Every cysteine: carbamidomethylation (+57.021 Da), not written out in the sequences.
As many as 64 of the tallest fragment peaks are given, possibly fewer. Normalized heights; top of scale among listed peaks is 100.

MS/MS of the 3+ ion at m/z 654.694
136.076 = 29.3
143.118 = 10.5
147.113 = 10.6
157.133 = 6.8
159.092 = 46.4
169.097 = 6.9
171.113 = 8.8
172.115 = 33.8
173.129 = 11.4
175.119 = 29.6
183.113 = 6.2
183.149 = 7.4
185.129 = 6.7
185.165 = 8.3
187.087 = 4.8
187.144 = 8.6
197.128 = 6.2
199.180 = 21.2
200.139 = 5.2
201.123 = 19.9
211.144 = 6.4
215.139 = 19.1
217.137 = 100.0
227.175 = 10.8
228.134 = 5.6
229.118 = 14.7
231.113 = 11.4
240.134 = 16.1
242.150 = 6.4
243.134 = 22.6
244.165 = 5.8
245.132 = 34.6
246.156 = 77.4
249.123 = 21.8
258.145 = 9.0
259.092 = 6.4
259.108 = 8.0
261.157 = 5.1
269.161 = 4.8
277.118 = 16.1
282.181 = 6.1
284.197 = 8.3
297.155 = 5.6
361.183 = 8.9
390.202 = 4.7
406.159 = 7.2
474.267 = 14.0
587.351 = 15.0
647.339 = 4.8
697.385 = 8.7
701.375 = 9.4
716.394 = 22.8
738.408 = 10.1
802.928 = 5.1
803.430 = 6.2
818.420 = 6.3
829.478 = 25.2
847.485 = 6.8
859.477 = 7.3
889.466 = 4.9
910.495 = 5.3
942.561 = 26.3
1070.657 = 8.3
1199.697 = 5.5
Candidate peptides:
- MIIEFEEKLLELIDAR (confident, 99%)
Chemical formula: C89H148N20O27S
Theoretical neutral mass: 1961.0544 Da
Bond coverage: 13 of 15
Organism: Aliivibrio salmonicida
Neutral mass: 1961.060 Da
Order not shown by the fragments: M1-I2, F5-E6
Assigned peaks:
| m/z | ion |
|---|---|
| 175.119 | y1 |
| 199.180 | internal II-28 |
| 201.123 | internal ID-28 |
| 215.139 | internal IE-28 |
| 217.137 | a2 |
| 227.175 | internal II |
| 229.118 | internal ID |
| 240.134 | internal EK-18 |
| 243.134 | internal IE |
| 245.132 | b2 |
| 246.156 | y2 |
| 249.123 | internal EF-28 |
| 258.145 | internal EK |
| 259.092 | internal EE |
| 259.108 | internal EF-18 |
| 277.118 | internal EF |
| 361.183 | y3 |
| 390.202 | internal IEF |
| 406.159 | internal EFE |
| 474.267 | y4 |
| 587.351 | y5 |
| 716.394 | y6 |
| 738.408 | y12^2 |
| 802.928 | y13^2 |
| 803.430 | y13^2 M+1 |
| 829.478 | y7 |
| 859.477 | y14^2 |
| 942.561 | y8 |
| 1070.657 | y9 |
| 1199.697 | y10 |

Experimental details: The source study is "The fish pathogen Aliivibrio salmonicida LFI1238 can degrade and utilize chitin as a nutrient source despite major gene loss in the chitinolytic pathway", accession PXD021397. Sample origin: Aliivibrio salmonicida LFI1238. Sample conditions: strain: LFI1238; medium: minimal medium with 1% beta-chitin as sole carbon source; time: mid-exponential phase. Peptides were produced with trypsin as the protease. Spectra were acquired by HCD fragmentation; the instrument was Q Exactive.